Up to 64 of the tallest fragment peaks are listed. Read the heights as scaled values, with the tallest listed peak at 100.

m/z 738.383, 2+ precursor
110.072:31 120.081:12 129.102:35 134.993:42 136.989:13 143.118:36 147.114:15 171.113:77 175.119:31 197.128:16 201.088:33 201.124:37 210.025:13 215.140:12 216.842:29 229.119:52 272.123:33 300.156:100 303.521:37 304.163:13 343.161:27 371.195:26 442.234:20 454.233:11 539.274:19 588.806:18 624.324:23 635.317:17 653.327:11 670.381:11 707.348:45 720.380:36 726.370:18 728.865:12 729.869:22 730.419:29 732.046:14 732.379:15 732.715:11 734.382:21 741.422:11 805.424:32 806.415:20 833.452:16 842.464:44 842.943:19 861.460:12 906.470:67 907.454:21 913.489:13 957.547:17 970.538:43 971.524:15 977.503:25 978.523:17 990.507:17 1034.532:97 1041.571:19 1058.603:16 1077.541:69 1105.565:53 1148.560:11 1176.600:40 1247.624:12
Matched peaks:
a(2) 143.118
b(2) 171.113
y(1) 175.119
internal AEA 272.123
b(3) 300.156
y(2) 304.163
internal AEAA 343.161
b(4) 371.195
b(5) 442.234
y(12)^2+ 588.806
y(5) 635.317
y(13)^2+ 653.327
prec-NH3^2+ 729.869
y(6) 734.382
y(7)-CH4SO 741.422
y(7) 805.424
y(8) 906.470
y(10)-CH4SO 970.538
y(9) 977.503
y(10) 1034.532
y(11)-CH4SO 1041.571
y(11) 1105.565
y(12) 1176.600
Peptide call: VAEAAGATAVM(+15.99)ALER
Est. probability: 99%
Share of listed intensity explained: 47%
Backbone bonds with an ion: 11 of 14
Observed mass: 1474.751 Da
Order taken from the database: V1-A2, M11-L13

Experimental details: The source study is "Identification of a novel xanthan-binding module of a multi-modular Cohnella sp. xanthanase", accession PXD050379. Sample organism: Cohnella sp. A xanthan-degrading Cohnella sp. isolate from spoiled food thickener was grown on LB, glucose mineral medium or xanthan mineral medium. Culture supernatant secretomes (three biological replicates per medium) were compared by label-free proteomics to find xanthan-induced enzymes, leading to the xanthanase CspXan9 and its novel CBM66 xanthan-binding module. Conditions of this sample: strain: 56 VKM B-36720; genome: JAZDQE000000000; material: culture supernatant (secretome); extract: in-gel tryptic digest. Protease: trypsin. Acquisition: HCD on Q Exactive HF.